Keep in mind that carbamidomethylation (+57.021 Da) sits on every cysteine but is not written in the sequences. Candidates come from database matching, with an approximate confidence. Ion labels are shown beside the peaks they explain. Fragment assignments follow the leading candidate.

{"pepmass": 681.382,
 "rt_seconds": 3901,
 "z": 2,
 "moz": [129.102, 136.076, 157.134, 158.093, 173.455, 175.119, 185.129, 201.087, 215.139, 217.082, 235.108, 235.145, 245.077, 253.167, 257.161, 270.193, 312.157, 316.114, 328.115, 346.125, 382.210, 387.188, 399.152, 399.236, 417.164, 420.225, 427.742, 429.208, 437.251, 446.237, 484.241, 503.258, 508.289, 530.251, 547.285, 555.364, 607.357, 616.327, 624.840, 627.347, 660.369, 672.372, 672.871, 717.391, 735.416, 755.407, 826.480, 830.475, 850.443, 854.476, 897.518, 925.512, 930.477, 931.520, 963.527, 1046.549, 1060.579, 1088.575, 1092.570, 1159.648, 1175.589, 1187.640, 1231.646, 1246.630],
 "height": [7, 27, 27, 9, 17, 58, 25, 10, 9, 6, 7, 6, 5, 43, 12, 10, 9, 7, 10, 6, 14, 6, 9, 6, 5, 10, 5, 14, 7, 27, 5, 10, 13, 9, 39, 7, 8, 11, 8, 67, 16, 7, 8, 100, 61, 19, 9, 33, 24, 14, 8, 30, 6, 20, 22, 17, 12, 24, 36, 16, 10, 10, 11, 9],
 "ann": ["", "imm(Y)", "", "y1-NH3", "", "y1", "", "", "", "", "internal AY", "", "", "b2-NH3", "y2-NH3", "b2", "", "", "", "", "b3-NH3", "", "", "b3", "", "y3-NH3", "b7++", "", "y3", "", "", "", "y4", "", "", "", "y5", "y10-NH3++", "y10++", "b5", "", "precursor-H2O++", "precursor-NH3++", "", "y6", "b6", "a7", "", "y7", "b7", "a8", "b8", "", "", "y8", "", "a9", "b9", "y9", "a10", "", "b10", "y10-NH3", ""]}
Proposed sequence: LRELDQVAYVR
Probability: 99%
Modifications: none
Calculated mass: 1360.7463 Da
Explained intensity: 56%
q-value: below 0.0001
Protein: Transcriptional repressor NrdR (nrdR, Q8R605)
Observed mass: 1360.749 Da
Likely also present: IAEDTLGITPSSR, 2+, precursor 680.36. Ions: b2 185.129, y4 446.237, y5 547.285, y6 660.369, y7 717.391, y8 830.475, y9 931.520, y10 1046.549, y11 1175.589, y12 1246.630

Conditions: This one is from Fusobacterium nucleatum subsp. nucleatum ATCC 23726. Experimental condition: strain: ATCC 23726; material: cells; genome: NZ_CP028109.1. Enzyme: trypsin. Fragment spectra were generated by HCD and measured on Orbitrap Fusion.